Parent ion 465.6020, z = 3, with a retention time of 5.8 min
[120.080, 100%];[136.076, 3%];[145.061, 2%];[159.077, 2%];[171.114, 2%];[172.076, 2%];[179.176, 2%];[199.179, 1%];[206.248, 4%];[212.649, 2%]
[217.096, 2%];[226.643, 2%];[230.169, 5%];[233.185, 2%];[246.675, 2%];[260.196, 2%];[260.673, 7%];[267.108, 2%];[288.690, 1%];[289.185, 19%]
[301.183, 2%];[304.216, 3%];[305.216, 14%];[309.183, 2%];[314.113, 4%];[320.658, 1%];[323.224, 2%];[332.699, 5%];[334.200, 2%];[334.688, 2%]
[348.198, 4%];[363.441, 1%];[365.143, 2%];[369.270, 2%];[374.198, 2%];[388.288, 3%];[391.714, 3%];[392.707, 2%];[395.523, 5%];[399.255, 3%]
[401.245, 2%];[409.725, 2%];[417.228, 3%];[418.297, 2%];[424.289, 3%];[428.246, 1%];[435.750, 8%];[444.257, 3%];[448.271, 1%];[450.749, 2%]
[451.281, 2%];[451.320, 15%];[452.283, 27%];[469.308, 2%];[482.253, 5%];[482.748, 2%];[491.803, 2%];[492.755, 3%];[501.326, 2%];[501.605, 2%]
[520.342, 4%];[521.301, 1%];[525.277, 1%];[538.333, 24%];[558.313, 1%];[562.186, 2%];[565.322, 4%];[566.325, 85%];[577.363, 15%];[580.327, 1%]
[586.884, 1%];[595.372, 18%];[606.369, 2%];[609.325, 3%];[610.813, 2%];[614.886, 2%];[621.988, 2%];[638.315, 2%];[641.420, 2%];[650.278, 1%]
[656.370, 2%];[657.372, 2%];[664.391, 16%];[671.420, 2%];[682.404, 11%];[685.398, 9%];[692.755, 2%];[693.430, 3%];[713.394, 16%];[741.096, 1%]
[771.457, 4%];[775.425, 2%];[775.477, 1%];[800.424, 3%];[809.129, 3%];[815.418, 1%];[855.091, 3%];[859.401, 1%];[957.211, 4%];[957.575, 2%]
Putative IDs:
1. (+304.21)-FNFSGSK(+304.21) (prob. 95%)
Modified residues: a TMTpro tag on the N-terminus and a TMTpro tag on K7 | Molecular formula: C52[13C]14H101N11[15N]4O17 | Intensity explained: 68% | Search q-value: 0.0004 | Protein match: Neuroblast differentiation-associated protein AHNAK (AHNAK, Q09666) | Location: 3357-3363 | Taxon: Homo sapiens | Observed mass: 1393.784 Da | Stretches of unproven order: G5-S6
Fragment ions: 120.080 (immonium F); 145.061 (int SG); 260.673 (y(2)-H2O++); 289.185 (y(3)-H2O++); 305.216 (cleaved tag); 332.699 (y(4)-H2O++); 424.289 (a(1)); 451.320 (y(1)); 452.283 (b(1)); 520.342 (y(2)-H2O); 538.333 (a(2)); 566.325 (b(2)); 577.363 (y(3)-H2O); 595.372 (y(3)); 664.391 (y(4)-H2O); 682.404 (y(4)); 685.398 (a(3)); 713.394 (b(3)); 800.424 (b(4))

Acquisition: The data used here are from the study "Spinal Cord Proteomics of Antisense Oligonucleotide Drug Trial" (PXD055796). Taxon: Homo sapiens. Recorded for this sample: run type: fraction series; material: spinal cord tissue; extract: high-pH reversed-phase peptide fraction; fraction: 28. The proteins had been digested by trypsin. Precursors were fragmented using HCD; instrument: Orbitrap Astral.